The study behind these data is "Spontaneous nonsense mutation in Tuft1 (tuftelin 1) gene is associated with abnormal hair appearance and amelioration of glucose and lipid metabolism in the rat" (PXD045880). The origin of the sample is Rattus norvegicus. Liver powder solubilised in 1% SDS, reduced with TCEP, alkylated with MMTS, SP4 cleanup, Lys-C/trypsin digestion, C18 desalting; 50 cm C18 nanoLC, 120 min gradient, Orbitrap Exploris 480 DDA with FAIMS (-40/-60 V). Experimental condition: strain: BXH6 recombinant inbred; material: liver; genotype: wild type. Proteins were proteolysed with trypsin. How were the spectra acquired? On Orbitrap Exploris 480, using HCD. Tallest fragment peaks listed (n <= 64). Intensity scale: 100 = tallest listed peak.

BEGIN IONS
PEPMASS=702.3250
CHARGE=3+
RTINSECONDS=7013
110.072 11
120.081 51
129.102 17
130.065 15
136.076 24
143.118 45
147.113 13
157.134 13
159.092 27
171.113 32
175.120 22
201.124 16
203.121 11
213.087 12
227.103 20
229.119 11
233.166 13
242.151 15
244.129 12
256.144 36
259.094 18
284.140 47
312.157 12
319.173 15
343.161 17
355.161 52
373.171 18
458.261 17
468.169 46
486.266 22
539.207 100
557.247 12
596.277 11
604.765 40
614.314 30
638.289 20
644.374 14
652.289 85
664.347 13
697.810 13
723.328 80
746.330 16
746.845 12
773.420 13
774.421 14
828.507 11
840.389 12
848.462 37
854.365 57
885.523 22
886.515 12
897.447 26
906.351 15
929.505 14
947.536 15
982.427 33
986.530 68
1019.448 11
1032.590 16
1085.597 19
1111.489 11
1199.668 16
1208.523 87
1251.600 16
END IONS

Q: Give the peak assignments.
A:
mz,ion
175.120,y1 +R
319.173,y3 +GS
468.169,y4 +C(mmts)
539.207,y5 +A
652.289,y6 +I
723.328,y7 +A
854.365,y8 +M
982.427,y9 +Q
1208.523,y11 +PE
604.765,y11^2
697.810,y12^2 +W
746.330,y13^2 +P
171.113,b2 +GL
373.171,b4 +SD
614.314,b6 +LQ
897.447,b8 +PW
1251.600,b11 +PEQ
355.161,b4-H2O
143.118,a2
201.124,LS internal
227.103,PE internal
229.119,DL internal
242.151,LQ internal
256.144,PW-CO internal
284.140,PW internal
638.289,PWPEQ internal
159.092,imm. W

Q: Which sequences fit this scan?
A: {"GLSDLQPWPEQMAIAC(mmts)GSR": "99%"}

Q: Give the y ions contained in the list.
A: y1, y3, y4, y5, y6, y7, y8, y9, y11, y12 and y13.